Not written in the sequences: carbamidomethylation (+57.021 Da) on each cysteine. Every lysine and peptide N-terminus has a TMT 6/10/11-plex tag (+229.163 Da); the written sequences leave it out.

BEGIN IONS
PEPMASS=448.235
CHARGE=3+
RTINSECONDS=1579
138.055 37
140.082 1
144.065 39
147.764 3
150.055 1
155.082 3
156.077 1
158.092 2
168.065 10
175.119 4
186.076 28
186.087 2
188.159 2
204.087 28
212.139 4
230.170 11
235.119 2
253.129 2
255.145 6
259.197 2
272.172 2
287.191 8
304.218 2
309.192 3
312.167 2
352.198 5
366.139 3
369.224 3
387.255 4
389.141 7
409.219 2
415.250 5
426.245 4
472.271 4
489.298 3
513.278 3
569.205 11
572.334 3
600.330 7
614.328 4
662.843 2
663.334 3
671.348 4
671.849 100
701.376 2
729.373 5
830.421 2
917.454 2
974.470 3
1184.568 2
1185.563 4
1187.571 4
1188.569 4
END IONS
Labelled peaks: 175.119 (y1+ +R) | 272.172 (y2+ +P) | 369.224 (y3+ +P) | 426.245 (y4+ +G) | 513.278 (y5+ +S) | 614.328 (y6+ +T) | 287.191 (b1+ +G) | 415.250 (b2+ +Q) | 472.271 (b3+ +G) | 600.330 (b4+ +Q) | 729.373 (b5+ +E) | 830.421 (b6+ +T) | 917.454 (b7+ +S) | 974.470 (b8+ +G) | 158.092 (y1-NH3+) | 255.145 (y2-NH3+) | 352.198 (y3-NH3+) | 409.219 (y4-NH3+) | 259.197 (a1+) | 387.255 (a2+) | 572.334 (a4+) | 701.376 (a5+) | 671.849 (precursor++) | 230.170 (tag ion)
Best match: GQGQETSGPPR (near certain)
Modifications: only the fixed ones
Molecular formula: C52[13C]4H92N17[15N]O20
Monoisotopic mass: 1341.6840 Da
Intensity explained: 47%
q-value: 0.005
Protein match: Beta-1,4-galactosyltransferase 7 (B4GALT7, Q9UBV7)
Protein's organism: Homo sapiens
Measured neutral mass: 1341.683 Da
Order not shown by the fragments: none

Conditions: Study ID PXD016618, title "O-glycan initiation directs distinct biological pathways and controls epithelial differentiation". The specimen is from Homo sapiens. Sample conditions: run type: fraction series; strain: HaCaT; material: keratinocyte cell line; extract: Jacalin lectin enriched desialylated O-glycopeptides; method: TMT10plex, Orbitrap Fusion, HCD/ETD; mixed conditions: wild type, GALNT1 knockout, GALNT2 knockout, GALNT3 knockout (three clones each); fraction: high pH fraction 2. Proteins were digested with trypsin.